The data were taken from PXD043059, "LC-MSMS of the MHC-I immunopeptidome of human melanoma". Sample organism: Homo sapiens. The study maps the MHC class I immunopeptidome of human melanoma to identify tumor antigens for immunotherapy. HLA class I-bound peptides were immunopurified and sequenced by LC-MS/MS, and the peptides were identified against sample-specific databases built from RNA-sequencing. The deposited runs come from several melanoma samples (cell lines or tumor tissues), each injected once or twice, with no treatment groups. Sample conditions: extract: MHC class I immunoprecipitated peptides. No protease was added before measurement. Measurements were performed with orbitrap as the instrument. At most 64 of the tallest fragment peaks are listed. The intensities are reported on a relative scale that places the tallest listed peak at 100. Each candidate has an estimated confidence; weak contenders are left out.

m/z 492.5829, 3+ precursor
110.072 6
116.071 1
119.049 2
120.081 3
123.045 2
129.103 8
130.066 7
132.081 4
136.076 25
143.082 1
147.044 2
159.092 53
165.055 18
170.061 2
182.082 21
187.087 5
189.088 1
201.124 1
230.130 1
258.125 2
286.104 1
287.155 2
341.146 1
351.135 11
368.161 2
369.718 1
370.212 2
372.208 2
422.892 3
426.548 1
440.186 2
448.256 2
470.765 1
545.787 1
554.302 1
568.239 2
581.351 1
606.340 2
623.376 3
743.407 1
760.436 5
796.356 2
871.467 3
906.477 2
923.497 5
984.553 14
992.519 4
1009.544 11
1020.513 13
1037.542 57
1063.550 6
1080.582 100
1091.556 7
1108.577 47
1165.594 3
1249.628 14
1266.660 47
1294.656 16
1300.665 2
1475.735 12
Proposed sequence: RVNPRHYNAWY, 99%
Monoisotopic mass: 1474.7218 Da
Backbone bonds with an ion: 6 of 10
Source protein: Cell division cycle protein 27 homolog (CDC27, P30260)
Residues: 629-639
Neutral mass: 1474.727 Da
Peak identities: y1 182.082 | y2 368.161 | b5 623.376 | b6 760.436 | b7 923.497 | b8 1037.542 | b9 1108.577 | b10 1294.656 | b6-17 743.407 | b6-17^2 372.208 | b7-17 906.477 | b8-17 1020.513 | b9-17 1091.556 | b9-18^2 545.787 | a8 1009.544 | a9 1080.582 | a10 1266.660 | prec 1475.735 | AW-28 internal 230.130 | AW internal 258.125 | immonium H 110.072 | immonium Y 136.076 | immonium W 159.092